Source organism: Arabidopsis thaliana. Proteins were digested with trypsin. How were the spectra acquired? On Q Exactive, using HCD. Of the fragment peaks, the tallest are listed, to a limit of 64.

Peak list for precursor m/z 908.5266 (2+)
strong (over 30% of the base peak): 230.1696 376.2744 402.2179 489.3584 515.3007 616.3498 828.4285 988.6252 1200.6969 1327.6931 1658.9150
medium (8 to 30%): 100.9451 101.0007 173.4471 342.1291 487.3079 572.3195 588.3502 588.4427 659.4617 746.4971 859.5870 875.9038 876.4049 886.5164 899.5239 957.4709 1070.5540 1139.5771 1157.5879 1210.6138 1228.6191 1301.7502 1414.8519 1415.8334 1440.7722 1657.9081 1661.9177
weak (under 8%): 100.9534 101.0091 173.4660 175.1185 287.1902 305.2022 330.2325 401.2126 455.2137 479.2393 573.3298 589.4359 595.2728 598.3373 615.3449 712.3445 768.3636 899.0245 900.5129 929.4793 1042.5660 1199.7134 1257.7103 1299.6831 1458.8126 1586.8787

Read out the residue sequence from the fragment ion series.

Precursor record: m/z 908.5266 | charge 2+ | neutral mass 1815.039 Da.

We read the y series from the C-terminus, starting from water plus a proton (19.018):
y1 376.2744: +357.2566 = K(+229.16)
y2 489.3584: +113.0840 = L/I
y4 659.4617: +170.1033 = a gap that could be A + V, or G + L/I
y5 746.4971: +87.0354 = S
y6 859.5870: +113.0899 = L/I
y7 988.6252: +129.0382 = E
y9 1200.6969: +212.0717 = a gap that could be D + P
y10 1301.7502: +101.0533 = T
Gap from the last y ion to MH+: 514.30 = a gap that could be E + R, or V + W, after taking off the terminal +229.16

b series read N-terminus first; origin at a proton (1.007):
b1 287.1902: +286.1829 = G with the terminal +229.16
b2 402.2179: +115.0277 = D
b3 515.3007: +113.0828 = L/I
b4 616.3498: +101.0491 = T
b6 828.4285: +212.0787 = a gap that could be D + P
b7 957.4709: +129.0424 = E
b8 1070.5540: +113.0831 = L/I
b9 1157.5879: +87.0339 = S
b10 1228.6191: +71.0312 = A
b11 1327.6931: +99.0740 = V
b12 1440.7722: +113.0791 = L/I
(MH+ - H2O) less the final b ion: 357.26 = K(+229.16)

From these steps alone: [TMT6plex]-GDLT[212.0787]ELSAVLK[TMT6plex]. L stands for leucine or isoleucine, which have the same mass.

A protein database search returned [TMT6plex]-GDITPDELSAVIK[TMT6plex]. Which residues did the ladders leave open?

Gap 212.0787 -> PD (212.080)
The peptide's calculated mass is 1815.040 Da.

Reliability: 99%
Fragment annotation: y1 (376.27); y2 (489.36); y4 (659.46); y5 (746.50); y6 (859.59); y7 (988.63); y9 (1200.70); y10 (1301.75); b1 (287.19); b2 (402.22); b3 (515.30); b4 (616.35); b6 (828.43); b7 (957.47); b8 (1070.55); b9 (1157.59); b10 (1228.62); b11 (1327.69); b12 (1440.77); b4-H2O (598.34); b9-H2O (1139.58); b10-H2O (1210.61); a3 (487.31); a4 (588.35); a7 (929.48); a8 (1042.57); precursor-H2O^2+ (899.52); int PDE (342.13); int PDEL (455.21); intact tag (230.17)